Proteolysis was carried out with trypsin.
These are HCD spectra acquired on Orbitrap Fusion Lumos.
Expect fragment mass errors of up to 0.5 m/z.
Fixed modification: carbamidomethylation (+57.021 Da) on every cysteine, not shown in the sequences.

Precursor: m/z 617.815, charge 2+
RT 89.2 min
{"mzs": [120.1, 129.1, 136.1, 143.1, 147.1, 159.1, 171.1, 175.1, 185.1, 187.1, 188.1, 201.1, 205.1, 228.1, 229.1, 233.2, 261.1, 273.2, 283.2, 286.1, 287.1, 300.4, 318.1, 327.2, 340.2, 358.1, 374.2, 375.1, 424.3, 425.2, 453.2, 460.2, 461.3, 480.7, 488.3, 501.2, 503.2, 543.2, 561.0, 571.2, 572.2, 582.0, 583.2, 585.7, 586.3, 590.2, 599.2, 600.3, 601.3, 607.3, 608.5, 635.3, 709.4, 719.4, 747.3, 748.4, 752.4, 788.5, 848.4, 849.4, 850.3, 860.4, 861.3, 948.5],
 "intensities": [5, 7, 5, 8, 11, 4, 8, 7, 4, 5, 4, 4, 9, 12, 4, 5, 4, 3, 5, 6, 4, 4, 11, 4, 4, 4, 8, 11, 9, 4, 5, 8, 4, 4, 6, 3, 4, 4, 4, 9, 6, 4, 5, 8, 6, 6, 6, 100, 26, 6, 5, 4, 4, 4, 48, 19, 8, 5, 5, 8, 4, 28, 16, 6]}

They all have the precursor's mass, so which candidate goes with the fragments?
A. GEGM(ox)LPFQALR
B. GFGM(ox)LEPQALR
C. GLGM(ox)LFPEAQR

Final answer: C, GLGM(ox)LFPEAQR.

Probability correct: 99%
What each peak is: 175.1 [y1]; 374.2 [y3]; 503.2 [y4]; 600.3 [y5]; 747.3 [y6]; 860.4 [y7]; 171.1 [b2]; 228.1 [b3]; 375.1 [b4]; 488.3 [b5]; 635.3 [b6]; 286.1 [y2-NH3]; 583.2 [y5-NH3]; 143.1 [a2]; 460.2 [a5]; 607.3 [a6]; 120.1 [F immonium]; 601.3 [y5 M+1]; 748.4 [y6 M+1]